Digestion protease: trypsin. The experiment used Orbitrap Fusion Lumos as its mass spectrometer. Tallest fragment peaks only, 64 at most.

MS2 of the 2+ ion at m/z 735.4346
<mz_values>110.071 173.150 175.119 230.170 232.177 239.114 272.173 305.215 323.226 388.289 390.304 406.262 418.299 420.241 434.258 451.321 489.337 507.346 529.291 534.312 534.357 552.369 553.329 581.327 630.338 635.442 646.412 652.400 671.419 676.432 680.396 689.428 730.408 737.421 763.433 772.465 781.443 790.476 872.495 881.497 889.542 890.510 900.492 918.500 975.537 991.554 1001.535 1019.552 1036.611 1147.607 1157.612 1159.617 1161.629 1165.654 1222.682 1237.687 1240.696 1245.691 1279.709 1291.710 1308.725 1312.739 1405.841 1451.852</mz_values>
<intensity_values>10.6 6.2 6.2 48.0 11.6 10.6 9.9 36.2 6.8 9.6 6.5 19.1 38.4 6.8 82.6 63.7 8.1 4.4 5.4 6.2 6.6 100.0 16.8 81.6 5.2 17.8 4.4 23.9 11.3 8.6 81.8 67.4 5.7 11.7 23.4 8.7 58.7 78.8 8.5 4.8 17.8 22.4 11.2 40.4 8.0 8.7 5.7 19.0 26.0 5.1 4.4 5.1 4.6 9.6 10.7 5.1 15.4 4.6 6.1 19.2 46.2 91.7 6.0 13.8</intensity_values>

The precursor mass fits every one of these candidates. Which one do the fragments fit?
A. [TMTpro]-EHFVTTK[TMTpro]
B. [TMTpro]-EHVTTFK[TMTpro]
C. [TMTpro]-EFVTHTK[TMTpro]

C fits best. b and y ions matched in the spectrum: 6 for A, 5 for B and 12 for C.

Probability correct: 99%
Fragment ions:
- 552.369: y2+
- 434.258: b1+
- 680.396: b3+
- 581.327: b2+
- 790.476: y4+
- 689.428: y3+
- 451.321: y1+
- 781.443: b4+
- 918.500: b5+
- 305.215: whole tag
- 1036.611: y6+
- 652.400: a3+
- 763.433: b4-H2O+
- 890.510: a5+
- 406.262: a1+
- 1019.552: b6+
- 889.542: y5+
- 553.329: a2+
- 671.419: y3-H2O+
- 900.492: b5-H2O+
- 110.071: immonium H
- 239.114: internal TH
- 772.465: y4-H2O+
- 991.554: a6+
- 534.357: y2-H2O+
- 1001.535: b6-H2O+